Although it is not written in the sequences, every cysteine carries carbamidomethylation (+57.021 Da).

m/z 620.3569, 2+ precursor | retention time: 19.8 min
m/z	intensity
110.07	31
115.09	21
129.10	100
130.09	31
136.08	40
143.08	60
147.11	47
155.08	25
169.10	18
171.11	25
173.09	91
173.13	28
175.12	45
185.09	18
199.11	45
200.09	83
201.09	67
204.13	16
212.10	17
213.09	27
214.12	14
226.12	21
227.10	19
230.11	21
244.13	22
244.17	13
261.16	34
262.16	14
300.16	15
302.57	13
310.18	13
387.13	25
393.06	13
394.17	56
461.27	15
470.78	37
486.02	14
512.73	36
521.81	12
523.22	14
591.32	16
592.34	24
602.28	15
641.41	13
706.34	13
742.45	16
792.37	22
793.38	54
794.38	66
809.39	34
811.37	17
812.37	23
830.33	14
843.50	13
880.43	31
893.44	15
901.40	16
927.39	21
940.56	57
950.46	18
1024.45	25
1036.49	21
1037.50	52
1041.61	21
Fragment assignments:
175.12  y1
641.41  y6
742.45  y7
843.50  y8
940.56  y9
470.78  y9++
1041.61  y10
199.11  b2
300.16  b3
171.11  a2
Proposed sequence: TPTPTTAAPVKR
Probability: 0.99
Modified residues: none
Error: +0.8 ppm
Explained intensity: 15%
Bonds covered: 6 of 11
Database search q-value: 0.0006
Protein match: Calcyclin-binding protein (GEV33_012169, A0A8J6H9K0)
Location: 452-463

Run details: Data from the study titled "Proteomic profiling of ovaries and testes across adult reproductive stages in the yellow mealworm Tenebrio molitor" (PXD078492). The sample is from Tenebrio molitor. Recorded for this sample: material: ovary; time: 1 days post-eclosion. Enzyme: trypsin. Instrument and fragmentation method: Q Exactive HF, HCD.